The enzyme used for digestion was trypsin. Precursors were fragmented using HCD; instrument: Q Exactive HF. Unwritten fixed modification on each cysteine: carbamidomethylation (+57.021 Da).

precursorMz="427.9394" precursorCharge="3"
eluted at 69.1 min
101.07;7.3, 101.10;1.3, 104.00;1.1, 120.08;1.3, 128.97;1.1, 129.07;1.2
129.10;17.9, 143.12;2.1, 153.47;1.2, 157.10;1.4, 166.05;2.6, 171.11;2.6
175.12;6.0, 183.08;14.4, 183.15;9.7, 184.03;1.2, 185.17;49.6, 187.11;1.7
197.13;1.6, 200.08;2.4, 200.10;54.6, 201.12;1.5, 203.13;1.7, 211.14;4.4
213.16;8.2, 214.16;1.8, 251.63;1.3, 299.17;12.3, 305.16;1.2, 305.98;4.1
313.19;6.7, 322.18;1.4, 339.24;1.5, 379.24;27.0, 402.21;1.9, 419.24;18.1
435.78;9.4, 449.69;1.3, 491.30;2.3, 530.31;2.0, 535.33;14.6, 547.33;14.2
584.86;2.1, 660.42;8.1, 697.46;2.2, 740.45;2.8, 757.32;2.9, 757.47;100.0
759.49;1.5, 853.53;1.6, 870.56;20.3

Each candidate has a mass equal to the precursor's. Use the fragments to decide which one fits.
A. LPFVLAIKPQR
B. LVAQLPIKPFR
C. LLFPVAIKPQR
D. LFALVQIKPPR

The answer is LVAQLPIKPFR, option B. The counts of b and y ions that match are 3 for A, 11 for B, 2 for C and 2 for D.

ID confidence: high
Peak identities: 757.47: y(6); 200.10: internal AQ; 185.17: a(2); 379.24: y(6)++; 870.56: y(7); 419.24: y(3); 535.33: y(9)++; 547.33: y(4); 299.17: internal VAQ; 183.15: internal LP-CO; 435.78: y(7)++; 213.16: b(2); 660.42: y(5); 101.07: immonium Q; 313.19: internal AQL; 175.12: y(1); 211.14: internal LP; 740.45: y(6)-NH3; 171.11: internal VA; 491.30: y(8)-NH3++; 584.86: y(10)++; 143.12: internal VA-CO; 530.31: y(4)-NH3; 402.21: y(3)-NH3; 853.53: y(7)-NH3; 339.24: internal PIK; 120.08: immonium F; 305.16: y(2)-NH3